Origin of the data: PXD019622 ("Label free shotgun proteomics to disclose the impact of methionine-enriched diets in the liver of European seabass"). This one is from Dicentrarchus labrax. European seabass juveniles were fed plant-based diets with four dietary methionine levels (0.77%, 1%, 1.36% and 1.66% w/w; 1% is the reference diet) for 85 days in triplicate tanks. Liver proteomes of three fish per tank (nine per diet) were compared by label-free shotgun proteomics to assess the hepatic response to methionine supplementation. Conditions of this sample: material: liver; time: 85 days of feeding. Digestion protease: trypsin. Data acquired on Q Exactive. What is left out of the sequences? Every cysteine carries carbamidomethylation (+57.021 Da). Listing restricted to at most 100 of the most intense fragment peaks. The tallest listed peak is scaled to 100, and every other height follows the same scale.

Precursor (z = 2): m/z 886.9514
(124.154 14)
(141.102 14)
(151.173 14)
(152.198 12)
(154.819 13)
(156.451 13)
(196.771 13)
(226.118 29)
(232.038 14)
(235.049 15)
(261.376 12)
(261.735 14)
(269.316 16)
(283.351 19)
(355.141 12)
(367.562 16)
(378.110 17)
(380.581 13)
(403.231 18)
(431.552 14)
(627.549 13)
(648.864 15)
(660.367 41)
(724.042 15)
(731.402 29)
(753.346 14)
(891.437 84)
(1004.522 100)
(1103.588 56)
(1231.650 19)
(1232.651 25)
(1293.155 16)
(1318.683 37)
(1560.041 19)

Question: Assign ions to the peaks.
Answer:
403.231  y3+
660.367  y6+
731.402  y7+
891.437  y8+
1004.522  y9+
1103.588  y10+
1231.650  y11+
1318.683  y12+
226.118  PQ internal
1232.651  y11+ iso1

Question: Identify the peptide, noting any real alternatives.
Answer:
  TAGPQSQVLCAGTVVER - 99%

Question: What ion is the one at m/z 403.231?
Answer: m/z 403.231 is labelled y3+, which refers to the last 3 residues (VER), charge 1+.

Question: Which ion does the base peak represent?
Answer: For m/z 1004.522, the assignment is y9+: the last 9 residues (LCAGTVVER), charge 1+.

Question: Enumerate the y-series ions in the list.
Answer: y3, y6, y7, y8, y9, y10, y11 and y12.

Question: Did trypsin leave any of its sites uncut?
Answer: The peptide contains none.